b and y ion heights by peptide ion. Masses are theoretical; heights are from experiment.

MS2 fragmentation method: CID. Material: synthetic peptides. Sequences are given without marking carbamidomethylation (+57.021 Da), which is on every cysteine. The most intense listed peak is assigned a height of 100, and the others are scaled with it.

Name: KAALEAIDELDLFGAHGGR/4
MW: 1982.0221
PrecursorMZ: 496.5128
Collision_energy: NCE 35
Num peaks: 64
145.085 1 y3^2
166.424 1 y5^3
175.119 3 y1
185.431 4 y6^3
200.139 1 b2
213.614 2 y4^2
232.140 1 y2
234.454 1 y7^3
249.133 1 y5^2
257.155 1 b5^2
271.176 1 b3
272.149 2 y8^3
277.643 7 y6^2
289.162 1 y3
292.674 3 b6^2
310.491 1 y9^3
348.186 5 y10^3
349.216 14 b7^2
351.178 11 y7^2
384.261 6 b4
391.200 5 y11^3
406.729 15 b8^2
407.720 20 y8^2
426.221 3 y4
429.542 43 y12^3
465.233 82 y9^2
467.237 19 y13^3
471.251 25 b9^2
490.916 1 y14^3
497.258 1 y5
513.303 16 b5
521.775 26 y10^2
527.793 23 b10^2
554.279 3 y6
565.630 6 b16^3
571.625 14 y16^3
584.340 37 b6
584.637 37 b17^3
585.306 20 b11^2
586.296 31 y11^2
595.304 31 y17^3
603.644 5 b18^3
618.983 36 y18^3
641.848 5 b12^2
643.810 100 y12^2
697.424 12 b7
700.352 8 y13^2
701.348 3 y7
715.382 7 b13^2
735.870 3 y14^2
779.412 2 b15^2
800.392 1 y15^2
812.451 4 b8
814.432 1 y8
847.941 1 b16^2
876.452 1 b17^2
892.452 1 y17^2
929.459 1 y9
941.494 6 b9
1042.543 1 y10
1054.578 1 b10
1169.605 1 b11
1171.585 1 y11
1282.689 1 b12

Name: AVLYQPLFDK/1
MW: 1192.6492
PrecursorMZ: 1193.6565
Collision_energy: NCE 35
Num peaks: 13
409.208 6 y3
447.260 2 b4
522.292 2 y4
575.319 4 b5
619.345 100 y5
672.372 2 b6
747.404 4 y6
785.456 6 b7
910.467 15 y7
932.524 8 b8
1023.551 16 y8
1047.551 6 b9
1122.619 2 y9

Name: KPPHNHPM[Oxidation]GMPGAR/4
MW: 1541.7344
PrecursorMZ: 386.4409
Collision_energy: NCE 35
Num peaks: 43
152.092 1 y3^2
154.094 1 b4^3
162.108 1 b3^2
175.119 3 y1
192.108 1 b5^3
200.619 33 y4^2
226.155 1 b2
230.637 1 b4^2
237.794 1 b6^3
246.156 3 y2
266.139 1 y5^2
270.145 1 b7^3
287.658 1 b5^2
294.650 1 y6^2
303.178 14 y3
319.157 2 b8^3
323.208 1 b3
323.818 1 y9^3
338.164 18 b9^3
368.167 8 y7^2
381.844 1 b10^3
400.230 100 y4
404.714 1 b7^2
414.195 2 b11^3
416.694 29 y8^2
433.202 3 b12^3
439.869 3 y12^3
460.267 1 b4
472.220 13 y13^3
478.232 2 b8^2
485.223 2 y9^2
506.743 62 b9^2
531.271 1 y5
542.245 1 y10^2
572.263 37 b10^2
574.310 1 b5
588.292 1 y6
649.300 1 b12^2
659.301 1 y12^2
707.827 1 y13^2
711.369 1 b6
735.328 1 y7
955.457 1 b8

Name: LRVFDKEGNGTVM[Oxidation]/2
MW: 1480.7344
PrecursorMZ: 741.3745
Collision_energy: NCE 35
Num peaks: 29
265.122 4 y2
270.192 4 b2
366.169 8 y3
369.261 2 b3
380.229 1 b6^2
423.191 4 y4
426.200 1 y8^2
473.261 1 b8^2
516.329 9 b4
530.283 9 b9^2
537.234 2 y5
557.248 4 y10^2
594.255 10 y6
609.317 8 b11^2
631.356 42 b5
658.852 27 b12^2
684.832 5 y12^2
723.298 100 y7
759.451 12 b6
851.393 21 y8
888.494 12 b7
945.515 2 b8
966.420 4 y9
1059.558 7 b9
1113.488 2 y10
1116.580 4 b10
1212.557 3 y11
1217.627 3 b11
1316.696 8 b12

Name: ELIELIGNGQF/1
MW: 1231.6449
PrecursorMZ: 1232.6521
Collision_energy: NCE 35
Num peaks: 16
351.166 2 y3
356.218 7 b3
465.209 2 y4
485.261 17 b4
522.231 14 y5
598.345 70 b5
635.315 42 y6
711.429 100 b6
748.399 34 y7
768.450 23 b7
877.441 22 y8
882.493 31 b8
939.515 39 b9
990.525 12 y9
1067.573 91 b10
1103.609 1 y10

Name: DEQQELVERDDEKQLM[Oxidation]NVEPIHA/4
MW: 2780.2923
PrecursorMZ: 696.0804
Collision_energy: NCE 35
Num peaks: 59
219.129 1 y4^2
227.114 5 y2
245.077 7 b2
333.184 1 y6^2
340.198 2 y3
373.135 4 b3
390.206 1 y7^2
437.251 11 y4
463.724 1 y8^2
475.578 2 y12^3
501.194 4 b4
513.921 1 y13^3
520.266 1 y9^2
552.263 2 y14^3
564.270 5 b9^2
566.293 19 y5
581.599 5 b14^3
584.295 3 y10^2
604.297 15 y15^3
619.294 8 b15^3
647.311 34 y16^3
648.342 12 y11^2
665.362 10 y6
668.306 20 b16^3
679.297 13 b11^2
680.334 34 y17^3
706.320 7 b17^3
712.864 7 y12^2
718.028 28 y18^3
739.343 16 b18^3
743.321 7 b6
770.377 3 y13^2
779.405 8 y7
782.357 8 b19^3
803.729 100 y20^3
827.891 6 y14^2
842.389 6 b7
852.403 3 b21^3
871.895 3 b14^2
889.429 3 y22^3
898.089 3 b22^3
926.440 2 y8
928.437 15 b15^2
970.463 2 y16^2
971.432 3 b8
1001.955 3 b16^2
1019.997 1 y17^2
1039.524 1 y9
1058.976 3 b17^2
1076.539 1 y18^2
1108.510 2 b18^2
1127.533 1 b9
1167.583 1 y10
1173.032 1 b19^2
1221.558 1 b20^2
1242.560 1 b10
1295.678 1 y11
1357.587 1 b11
1486.629 1 b12

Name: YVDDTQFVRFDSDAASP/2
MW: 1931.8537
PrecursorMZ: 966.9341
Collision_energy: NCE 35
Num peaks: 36
345.177 1 y4
378.166 2 b3
460.204 1 y5
483.220 1 y9^2
493.193 1 b4
532.754 1 y10^2
547.236 1 y6
562.772 1 b9^2
594.241 1 b5
606.288 1 y11^2
662.263 1 y7
693.820 2 b11^2
722.299 2 b6
737.336 2 b12^2
778.355 4 y14^2
809.331 7 y8
830.368 7 b14^2
835.868 6 y15^2
865.886 31 b15^2
869.368 3 b7
885.402 3 y16^2
909.402 100 b16^2
1064.501 4 y10
1124.537 6 b9
1211.569 5 y11
1271.605 6 b10
1339.628 1 y12
1386.632 5 b11
1440.675 1 y13
1473.664 1 b12
1555.702 1 y14
1588.691 4 b13
1659.729 4 b14
1670.729 1 y15
1730.766 11 b15
1817.798 1 b16

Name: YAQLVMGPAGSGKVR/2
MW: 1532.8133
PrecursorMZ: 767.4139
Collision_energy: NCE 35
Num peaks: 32
235.108 4 b2
274.187 5 y2
363.166 17 b3
386.227 6 y8^2
402.282 8 y3
459.304 8 y4
476.250 18 b4
480.258 2 y10^2
529.792 6 y11^2
546.336 5 y5
575.319 25 b5
586.334 15 y12^2
603.357 14 y6
650.364 24 y13^2
674.394 70 y7
680.358 8 b14^2
685.882 18 y14^2
706.359 15 b6
771.447 11 y8
828.469 74 y9
860.433 5 b8
931.471 7 b9
959.509 100 y10
988.492 3 b10
1058.578 42 y11
1075.524 3 b11
1132.546 1 b12
1171.662 13 y12
1260.641 6 b13
1299.720 3 y13
1359.709 9 b14
1370.757 1 y14

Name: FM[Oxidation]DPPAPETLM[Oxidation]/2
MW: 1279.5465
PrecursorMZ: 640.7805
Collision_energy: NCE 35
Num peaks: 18
279.137 2 y2
295.111 2 b2
380.185 2 y3
410.138 5 b3
507.191 2 b4
509.228 3 y4
604.244 7 b5
606.280 100 y5
675.281 95 b6
677.317 2 y6
772.333 1 b7
774.370 1 y7
871.423 6 y8
901.376 6 b8
986.450 2 y9
1002.424 2 b9
1115.508 9 b10
1133.485 1 y10

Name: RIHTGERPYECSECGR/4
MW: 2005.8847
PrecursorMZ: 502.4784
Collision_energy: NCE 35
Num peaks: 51
170.105 1 b4^3
175.119 4 y1
189.112 1 b5^3
196.589 5 y3^2
204.129 9 b3^2
232.126 19 b6^3
232.140 19 y2
254.653 7 b4^2
261.110 3 y4^2
270.192 6 b2
283.164 4 b5^2
284.160 1 b7^3
304.626 12 y5^2
384.642 17 y6^2
392.171 100 y3
407.251 61 b3
413.879 34 b10^3
425.736 4 b7^2
449.163 6 y7^2
467.223 39 b11^3
474.262 7 b8^2
481.531 10 y11^3
496.233 43 b12^3
508.299 1 b4
521.214 66 y4
530.695 3 y8^2
534.221 17 y13^3
539.248 10 b13^3
555.794 11 b9^2
565.320 2 b5
579.221 5 y9^2
592.591 6 b14^3
608.246 79 y5
611.598 63 b15^3
617.602 3 y15^3
620.315 60 b10^2
657.272 4 y10^2
694.363 2 b6
700.330 28 b11^2
721.793 17 y11^2
743.846 13 b12^2
750.304 34 y12^2
768.276 23 y6
800.828 23 y13^2
808.368 11 b13^2
850.464 1 b7
869.357 1 y14^2
888.383 1 b14^2
897.319 1 y7
925.899 1 y15^2
1157.435 1 y9

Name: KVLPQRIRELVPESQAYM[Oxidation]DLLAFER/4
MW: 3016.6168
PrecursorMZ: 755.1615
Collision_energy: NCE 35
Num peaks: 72
226.119 1 y3^2
228.171 1 b2
241.494 1 b6^3
279.189 1 b7^3
304.162 12 y2
318.179 1 y5^2
331.222 1 b8^3
341.255 1 b3
374.237 2 b9^3
418.279 1 b7^2
432.235 1 y7^2
438.307 1 b4
451.230 56 y3
477.305 1 b12^3
496.330 1 b8^2
505.752 6 y8^2
520.319 3 b13^3
522.267 98 y4
549.330 6 b14^3
566.366 1 b5
587.284 19 y9^2
592.016 28 b15^3
615.695 96 b16^3
617.393 6 b10^2
622.803 15 y10^2
635.351 81 y5
666.927 22 b11^2
670.049 89 b17^3
686.832 5 y11^2
715.454 4 b12^2
719.061 81 b18^3
722.467 4 b6
728.365 9 y18^3
730.348 15 y12^2
748.435 12 y6
757.404 2 b19^3
779.975 19 b13^2
794.869 5 y13^2
818.093 4 y20^3
823.491 27 b14^2
835.551 5 b7
843.396 3 y14^2
856.472 51 b22^3
863.462 44 y7
887.520 47 b15^2
892.930 2 y15^2
905.495 55 b23^3
923.039 100 b16^2
930.825 3 y23^3
948.509 31 b24^3
949.472 28 y16^2
963.848 4 y24^3
991.652 2 b8
1004.571 37 b17^2
1010.498 42 y8
1013.993 6 y17^2
1078.088 6 b18^2
1120.695 1 b9
1135.602 14 b19^2
1148.586 1 y19^2
1173.561 18 y9
1192.144 11 b20^2
1226.636 1 y20^2
1233.779 1 b10
1244.598 7 y10
1248.686 1 b21^2
1284.204 1 b22^2
1332.847 1 b11
1339.192 1 y22^2
1357.739 1 b23^2
1372.657 1 y11
1395.734 1 y23^2